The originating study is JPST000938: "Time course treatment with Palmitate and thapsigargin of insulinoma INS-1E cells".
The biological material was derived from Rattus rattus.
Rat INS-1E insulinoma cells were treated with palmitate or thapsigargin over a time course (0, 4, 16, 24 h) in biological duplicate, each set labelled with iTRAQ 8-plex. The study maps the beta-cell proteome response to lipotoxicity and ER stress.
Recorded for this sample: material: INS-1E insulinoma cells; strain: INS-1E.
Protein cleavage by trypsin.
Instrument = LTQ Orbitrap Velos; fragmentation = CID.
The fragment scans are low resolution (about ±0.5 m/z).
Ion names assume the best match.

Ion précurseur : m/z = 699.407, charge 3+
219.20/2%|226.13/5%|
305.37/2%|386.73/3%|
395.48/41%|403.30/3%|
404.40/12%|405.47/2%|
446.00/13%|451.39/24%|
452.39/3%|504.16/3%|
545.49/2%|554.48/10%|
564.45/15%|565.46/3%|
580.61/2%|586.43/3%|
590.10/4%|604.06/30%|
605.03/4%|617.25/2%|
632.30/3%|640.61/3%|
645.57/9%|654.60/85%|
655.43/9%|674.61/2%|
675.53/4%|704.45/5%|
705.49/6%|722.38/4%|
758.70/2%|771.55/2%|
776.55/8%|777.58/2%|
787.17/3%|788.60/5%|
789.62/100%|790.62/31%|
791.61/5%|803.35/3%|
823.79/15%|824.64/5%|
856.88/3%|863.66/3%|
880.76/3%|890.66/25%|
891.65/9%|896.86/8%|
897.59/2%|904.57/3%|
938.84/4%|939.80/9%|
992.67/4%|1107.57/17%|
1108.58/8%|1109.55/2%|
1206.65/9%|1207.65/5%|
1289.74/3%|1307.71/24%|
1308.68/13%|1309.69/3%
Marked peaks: y1 451.39, y2 564.45, y4 789.62, y4^2 395.48, y5 890.66, y5^2 446.00, b1 404.40, b4 705.49, b5 776.55, b6 863.66, b7 992.67, b8 1107.57, b8^2 554.48, b9 1206.65, b9^2 604.06, b10 1307.71, b10^2 654.60, b13^2 823.79, y3-17 675.53, y4-18 771.55, b3-18 586.43, b8-18^2 545.49, b10-18 1289.74, b10-18^2 645.57, b1 isotope 405.47, y1 isotope 452.39, y2 isotope 565.46, b5 isotope 777.58, y4 isotope 790.62, y5 isotope 891.65, b8 isotope 1108.58, b9 isotope 1207.65, b10 isotope 1308.68
Interpretation: [+304.2054]-VSLTASEDVTPQLK[+304.2054]
Confidence in the match: confident, 99%
Modifications: an iTRAQ 8-plex tag on the N-terminus and an iTRAQ 8-plex tag on K14 | Chemical formula: C78[13C]14H158N22[15N]2O30 | Theoretical neutral mass: 2095.1986 Da | Explained intensity: 83% | Protein: Trophinin (AABR07037520.1, M0R5Z6)